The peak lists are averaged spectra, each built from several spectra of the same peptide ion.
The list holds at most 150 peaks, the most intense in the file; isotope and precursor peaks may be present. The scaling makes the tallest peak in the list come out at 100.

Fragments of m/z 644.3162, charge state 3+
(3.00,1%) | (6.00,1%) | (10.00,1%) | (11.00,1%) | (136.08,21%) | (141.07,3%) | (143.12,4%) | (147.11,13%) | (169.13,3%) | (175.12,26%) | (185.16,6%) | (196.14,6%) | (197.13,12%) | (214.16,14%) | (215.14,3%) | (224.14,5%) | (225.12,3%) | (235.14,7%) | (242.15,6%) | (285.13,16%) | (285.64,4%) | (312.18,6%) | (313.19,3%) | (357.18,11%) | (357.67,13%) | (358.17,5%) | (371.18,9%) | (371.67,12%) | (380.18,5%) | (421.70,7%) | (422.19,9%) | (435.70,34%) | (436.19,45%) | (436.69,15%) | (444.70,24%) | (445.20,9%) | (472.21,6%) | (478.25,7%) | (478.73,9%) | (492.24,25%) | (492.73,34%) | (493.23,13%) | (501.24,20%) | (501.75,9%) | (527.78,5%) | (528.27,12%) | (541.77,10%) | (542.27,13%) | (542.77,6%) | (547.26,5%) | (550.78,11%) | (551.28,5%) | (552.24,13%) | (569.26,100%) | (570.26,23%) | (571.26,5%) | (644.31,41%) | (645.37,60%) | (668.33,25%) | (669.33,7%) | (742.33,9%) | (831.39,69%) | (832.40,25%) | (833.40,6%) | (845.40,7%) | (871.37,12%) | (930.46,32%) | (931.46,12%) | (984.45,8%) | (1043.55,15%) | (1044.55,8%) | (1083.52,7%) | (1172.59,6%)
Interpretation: QLAHDGHELVYVPC[+57.0215]HR - 0.99
Modifications: carbamidomethylation on C14
Molecular formula: C84H127N27O24S
Monoisotopic mass: 1929.9268 Da
Protein: Glycerol-3-phosphate acyltransferase (plsB, P0A7A7)
Location: 292-307
Taxon: Escherichia coli
Labelled peaks: 136.08 imm. Y; 169.13 int VP-CO; 175.12 y1+; 197.13 int VP; 214.16 a2+; 224.14 b2-H2O+; 225.12 b2-NH3+; 242.15 b2+; 285.13 y4++; 285.64 y4++ iso1; 312.18 y2+; 313.19 b3+; 371.18 b7-H2O++; 371.67 b7-NH3++; 380.18 b7++; 435.70 b8-H2O++; 436.19 b8-NH3++; 436.69 b8-NH3++ iso1; 444.70 b8++; 445.20 b8++ iso1; 472.21 y3+; 492.24 b9-H2O++; 492.73 b9-NH3++; 493.23 b9-NH3++ iso1; 501.24 b9++; 501.75 b9++ iso1; 541.77 b10-H2O++; 542.27 b10-NH3++; 542.77 b10-NH3++ iso1; 547.26 b5-H2O+; 550.78 b10++; 551.28 b10++ iso1; 552.24 y4-NH3+; 569.26 y4+; 570.26 y4+ iso1; 571.26 y4+ iso2; 644.31 p+++; 668.33 y5+; 669.33 y5+ iso1; 742.33 b7-NH3+; 831.39 y6+; 832.40 y6+ iso1; 833.40 y6+ iso2; 845.40 y14++; 871.37 b8-NH3+; 930.46 y7+; 931.46 y7+ iso1; 984.45 b9-NH3+; 1043.55 y8+; 1044.55 y8+ iso1; 1083.52 b10-NH3+; 1172.59 y9+

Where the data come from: Sample source (organism): Escherichia coli. The fragments were produced by HCD.